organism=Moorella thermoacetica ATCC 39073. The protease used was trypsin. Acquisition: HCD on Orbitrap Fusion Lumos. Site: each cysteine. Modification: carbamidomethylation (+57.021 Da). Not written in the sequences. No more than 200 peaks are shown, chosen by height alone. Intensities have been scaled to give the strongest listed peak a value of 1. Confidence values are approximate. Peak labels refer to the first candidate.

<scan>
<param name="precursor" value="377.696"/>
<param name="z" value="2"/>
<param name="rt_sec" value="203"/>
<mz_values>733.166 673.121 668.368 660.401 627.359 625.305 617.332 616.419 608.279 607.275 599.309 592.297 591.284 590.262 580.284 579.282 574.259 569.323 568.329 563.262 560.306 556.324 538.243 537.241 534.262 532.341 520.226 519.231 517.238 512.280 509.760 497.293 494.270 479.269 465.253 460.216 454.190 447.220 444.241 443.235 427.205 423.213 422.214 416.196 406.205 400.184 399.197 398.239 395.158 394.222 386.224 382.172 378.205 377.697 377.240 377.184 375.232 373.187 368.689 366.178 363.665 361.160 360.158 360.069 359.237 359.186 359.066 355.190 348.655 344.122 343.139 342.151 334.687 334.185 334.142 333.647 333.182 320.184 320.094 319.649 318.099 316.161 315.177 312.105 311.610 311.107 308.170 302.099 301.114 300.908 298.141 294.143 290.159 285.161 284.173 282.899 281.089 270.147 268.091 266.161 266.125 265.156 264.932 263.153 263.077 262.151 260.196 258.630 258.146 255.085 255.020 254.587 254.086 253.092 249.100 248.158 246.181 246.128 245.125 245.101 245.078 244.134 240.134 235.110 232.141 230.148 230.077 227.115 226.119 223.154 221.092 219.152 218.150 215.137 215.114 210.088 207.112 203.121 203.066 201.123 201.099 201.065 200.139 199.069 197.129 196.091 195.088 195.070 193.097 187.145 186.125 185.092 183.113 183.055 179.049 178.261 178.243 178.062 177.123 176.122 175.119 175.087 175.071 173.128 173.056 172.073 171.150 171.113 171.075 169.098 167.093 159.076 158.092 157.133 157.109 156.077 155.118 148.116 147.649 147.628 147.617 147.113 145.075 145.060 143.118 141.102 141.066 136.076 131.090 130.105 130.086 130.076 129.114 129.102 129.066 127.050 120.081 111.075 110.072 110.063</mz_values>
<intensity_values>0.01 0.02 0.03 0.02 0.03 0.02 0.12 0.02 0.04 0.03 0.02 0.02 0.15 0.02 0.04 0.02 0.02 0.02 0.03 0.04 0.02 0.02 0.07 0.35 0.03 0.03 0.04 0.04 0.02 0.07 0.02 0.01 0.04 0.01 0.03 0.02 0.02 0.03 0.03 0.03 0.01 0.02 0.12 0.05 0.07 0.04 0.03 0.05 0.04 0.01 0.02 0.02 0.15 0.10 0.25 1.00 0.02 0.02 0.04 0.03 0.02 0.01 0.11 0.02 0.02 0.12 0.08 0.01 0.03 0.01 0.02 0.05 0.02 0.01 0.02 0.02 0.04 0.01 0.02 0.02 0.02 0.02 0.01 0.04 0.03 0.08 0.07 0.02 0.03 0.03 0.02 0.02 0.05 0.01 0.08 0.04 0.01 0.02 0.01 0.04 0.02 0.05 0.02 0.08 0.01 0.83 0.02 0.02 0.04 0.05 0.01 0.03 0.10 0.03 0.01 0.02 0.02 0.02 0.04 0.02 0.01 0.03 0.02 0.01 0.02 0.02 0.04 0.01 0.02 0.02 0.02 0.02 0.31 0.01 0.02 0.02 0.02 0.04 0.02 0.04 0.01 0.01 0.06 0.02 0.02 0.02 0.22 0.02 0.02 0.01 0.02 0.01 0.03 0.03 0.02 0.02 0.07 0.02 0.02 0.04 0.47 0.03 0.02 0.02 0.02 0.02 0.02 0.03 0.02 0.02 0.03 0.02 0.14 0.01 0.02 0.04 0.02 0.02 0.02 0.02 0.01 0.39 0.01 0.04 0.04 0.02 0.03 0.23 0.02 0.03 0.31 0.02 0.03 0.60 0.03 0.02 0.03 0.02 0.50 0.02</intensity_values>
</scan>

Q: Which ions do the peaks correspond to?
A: 129.102 (y1-H2O), 110.072 (immonium H), 147.113 (y1), 537.241 (b5), 218.150 (y2), 130.086 (y1-NH3), 195.088 (b2), 422.214 (b4), 617.332 (y6), 377.697 (prec^2+), 538.243 (b5 isotope), 308.170 (b3), 200.139 (y2-H2O), 290.159 (b3-H2O), 580.284 (a6), 519.231 (b5-H2O), 201.123 (y2-NH3), 368.689 (prec-H2O^2+), 400.184 (int. GLND), 608.279 (b6), 167.093 (a2), 447.220 (y4), 301.114 (int. NDA), 560.306 (y5), 131.090 (y1-NH3 isotope), 196.091 (b2 isotope), 219.152 (y2 isotope), 423.213 (b4 isotope), 590.262 (b6-H2O), 111.075 (immonium H isotope), 599.309 (y6-H2O), 394.222 (a4)

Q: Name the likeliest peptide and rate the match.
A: HGLNDAK (prob. 99%)

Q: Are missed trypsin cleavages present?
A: Missed cleavages: none.

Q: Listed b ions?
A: b2, b3, b4, b5 and b6.